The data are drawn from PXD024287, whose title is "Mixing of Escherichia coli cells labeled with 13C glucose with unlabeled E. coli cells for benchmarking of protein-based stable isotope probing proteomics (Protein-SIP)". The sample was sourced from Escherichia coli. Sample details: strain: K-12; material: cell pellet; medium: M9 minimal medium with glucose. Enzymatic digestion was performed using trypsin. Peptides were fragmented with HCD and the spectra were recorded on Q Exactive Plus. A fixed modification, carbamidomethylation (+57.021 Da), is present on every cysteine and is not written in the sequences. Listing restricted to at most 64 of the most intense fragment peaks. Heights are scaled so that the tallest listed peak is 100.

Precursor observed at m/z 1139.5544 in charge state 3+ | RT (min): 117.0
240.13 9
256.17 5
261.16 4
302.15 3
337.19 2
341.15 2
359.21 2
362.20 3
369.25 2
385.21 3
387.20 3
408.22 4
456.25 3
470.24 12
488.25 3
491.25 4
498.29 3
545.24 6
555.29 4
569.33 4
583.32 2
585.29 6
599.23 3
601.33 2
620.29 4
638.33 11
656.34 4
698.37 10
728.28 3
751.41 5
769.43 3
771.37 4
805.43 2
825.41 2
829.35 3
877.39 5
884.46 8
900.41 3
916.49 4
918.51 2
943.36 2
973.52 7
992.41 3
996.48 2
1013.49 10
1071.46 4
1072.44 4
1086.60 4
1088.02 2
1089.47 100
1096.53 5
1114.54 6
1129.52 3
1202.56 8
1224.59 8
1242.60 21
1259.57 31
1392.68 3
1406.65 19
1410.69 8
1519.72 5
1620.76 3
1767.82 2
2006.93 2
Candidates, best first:
1. LAAIEAEWETQPAPAAFTLFGIPDQEEETNK (99%)
Calculated mass: 3415.6460 Da | Intensity explained: 78% | Bonds covered: 23 of 30 | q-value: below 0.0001 | Protein match: Cytochrome bd-I ubiquinol oxidase subunit 1 (cydA, P0ABJ9) | Residues: 253-283 | Precursor neutral mass: 3415.641 Da | Order not shown by the fragments: L1-A3, P12-A13, P14-A16, Q25-E26, N30-K31
Peak assignments:
- 261.16: y2
- 362.20: y3
- 491.25: y4
- 620.29: y5
- 877.39: y7
- 992.41: y8
- 1089.47: y9
- 545.24: y9^2
- 1202.56: y10
- 1259.57: y11
- 1406.65: y12
- 1519.72: y13
- 1620.76: y14
- 1767.82: y15
- 256.17: b3
- 369.25: b4
- 498.29: b5
- 569.33: b6
- 698.37: b7
- 884.46: b8
- 1013.49: b9
- 1114.54: b10
- 1242.60: b11
- 1410.69: b13
- 1071.46: y9-H2O
- 1072.44: y9-NH3
- 1096.53: b10-H2O
- 1224.59: b11-H2O
- 1392.68: b13-H2O
- 240.13: APA internal
- 337.19: PAPA internal
- 341.15: PDQ internal
- 385.21: AAIE internal
- 387.20: PAAF internal
- 408.22: PAPAA internal
- 488.25: PAAFT internal
- 555.29: PAPAAF internal
- 599.23: PDQEE internal
- 601.33: PAAFTL internal